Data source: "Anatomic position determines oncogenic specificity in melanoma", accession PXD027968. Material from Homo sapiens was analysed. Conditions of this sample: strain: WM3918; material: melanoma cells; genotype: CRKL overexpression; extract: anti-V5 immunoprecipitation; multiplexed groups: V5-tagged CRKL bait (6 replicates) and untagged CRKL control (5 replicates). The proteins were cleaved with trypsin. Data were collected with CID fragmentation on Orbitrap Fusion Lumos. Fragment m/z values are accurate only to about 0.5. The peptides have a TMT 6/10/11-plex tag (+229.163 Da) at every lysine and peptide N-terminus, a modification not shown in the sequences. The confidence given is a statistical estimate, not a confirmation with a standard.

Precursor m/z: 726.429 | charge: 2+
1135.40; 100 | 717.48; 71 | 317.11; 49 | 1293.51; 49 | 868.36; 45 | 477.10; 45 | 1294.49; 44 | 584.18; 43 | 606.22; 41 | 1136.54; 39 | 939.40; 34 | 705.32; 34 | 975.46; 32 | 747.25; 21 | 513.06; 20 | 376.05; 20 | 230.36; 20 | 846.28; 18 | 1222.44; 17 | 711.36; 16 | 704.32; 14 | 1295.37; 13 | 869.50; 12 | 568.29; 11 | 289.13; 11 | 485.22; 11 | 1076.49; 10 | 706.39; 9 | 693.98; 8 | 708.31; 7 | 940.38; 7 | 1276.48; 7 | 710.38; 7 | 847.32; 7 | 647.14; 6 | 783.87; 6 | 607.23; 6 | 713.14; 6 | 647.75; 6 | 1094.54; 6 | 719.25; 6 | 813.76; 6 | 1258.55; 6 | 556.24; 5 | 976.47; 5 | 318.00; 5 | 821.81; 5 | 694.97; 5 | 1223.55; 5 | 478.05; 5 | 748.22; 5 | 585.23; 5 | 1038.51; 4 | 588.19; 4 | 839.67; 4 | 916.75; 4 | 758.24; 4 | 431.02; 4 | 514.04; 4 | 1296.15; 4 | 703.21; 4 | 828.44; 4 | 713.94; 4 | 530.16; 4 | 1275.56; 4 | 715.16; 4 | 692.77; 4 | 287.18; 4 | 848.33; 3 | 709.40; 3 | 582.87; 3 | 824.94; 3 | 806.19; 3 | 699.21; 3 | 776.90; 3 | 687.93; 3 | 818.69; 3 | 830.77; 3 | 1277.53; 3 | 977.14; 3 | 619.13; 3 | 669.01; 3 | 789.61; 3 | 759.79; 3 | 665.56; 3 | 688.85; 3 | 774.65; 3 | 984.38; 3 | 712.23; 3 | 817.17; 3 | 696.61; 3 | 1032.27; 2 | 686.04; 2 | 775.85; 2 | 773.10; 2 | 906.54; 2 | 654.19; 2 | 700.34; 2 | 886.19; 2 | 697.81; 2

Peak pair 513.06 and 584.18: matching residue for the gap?
It works out to 71.12, which fits alanine (A) (residue mass 71.04).

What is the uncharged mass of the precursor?
The calculation (m/z − 1.00728) × 2 returns 1450.843 Da.

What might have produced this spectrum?
1. SPVAYVETK, very strong, 99%

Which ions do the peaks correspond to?
- 289.13: a1
- 317.11: b1
- 376.05: y1
- 477.10: y2
- 478.05: y2 isotope
- 485.22: a3
- 513.06: b3
- 514.04: b3 isotope
- 556.24: a4
- 568.29: y8++
- 584.18: b4
- 585.23: b4 isotope
- 588.19: y3-H2O
- 606.22: y3
- 607.23: y3 isotope
- 705.32: y4
- 706.39: y4 isotope
- 717.48: precursor-H2O++
- 719.25: a5
- 747.25: b5
- 748.22: b5 isotope
- 846.28: b6
- 847.32: b6 isotope
- 868.36: y5
- 869.50: y5 isotope
- 939.40: y6
- 940.38: y6 isotope
- 975.46: b7
- 976.47: b7 isotope
- 1038.51: y7
- 1076.49: b8
- 1135.40: y8
- 1136.54: y8 isotope

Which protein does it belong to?
Ubiquitin carboxyl-terminal hydrolase 10 (USP10, Q14694), residues 355 to 363.

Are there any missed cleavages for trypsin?
There are none.